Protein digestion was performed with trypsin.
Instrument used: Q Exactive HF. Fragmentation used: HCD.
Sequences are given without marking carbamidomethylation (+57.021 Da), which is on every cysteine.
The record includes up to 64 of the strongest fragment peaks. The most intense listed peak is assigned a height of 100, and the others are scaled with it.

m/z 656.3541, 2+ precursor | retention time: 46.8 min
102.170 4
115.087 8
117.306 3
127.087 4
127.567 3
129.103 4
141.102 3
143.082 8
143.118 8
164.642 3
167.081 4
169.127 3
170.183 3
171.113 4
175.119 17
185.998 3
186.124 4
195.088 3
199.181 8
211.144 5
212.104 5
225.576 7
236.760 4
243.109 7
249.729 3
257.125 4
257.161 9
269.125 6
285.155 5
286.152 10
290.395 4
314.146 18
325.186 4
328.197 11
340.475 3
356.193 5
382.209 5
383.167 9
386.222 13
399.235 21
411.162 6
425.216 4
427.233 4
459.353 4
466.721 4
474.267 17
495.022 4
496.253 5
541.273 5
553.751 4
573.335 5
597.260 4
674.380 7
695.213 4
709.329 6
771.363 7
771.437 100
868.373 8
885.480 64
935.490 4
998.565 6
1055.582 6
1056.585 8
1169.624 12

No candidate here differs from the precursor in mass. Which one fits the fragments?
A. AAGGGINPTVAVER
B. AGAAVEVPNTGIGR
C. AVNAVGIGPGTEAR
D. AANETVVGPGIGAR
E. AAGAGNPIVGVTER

AAGGGINPTVAVER, choice A.

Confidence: high, 99%
Assigned peaks: 115.087 is a2; 143.082 is b2; 143.118 is internal-GI-CO; 171.113 is internal-GI; 175.119 is y1; 212.104 is internal-NP; 243.109 is internal-AGGG; 257.125 is b4; 285.155 is internal-GIN; 286.152 is y2-H2O; 314.146 is b5; 325.186 is internal-INP; 382.209 is internal-GINP; 386.222 is y7++; 399.235 is a6; 427.233 is b6; 474.267 is y4; 541.273 is b7; 573.335 is y5; 674.380 is y6; 771.437 is y7; 885.480 is y8; 998.565 is y9; 1055.582 is y10; 1169.624 is y12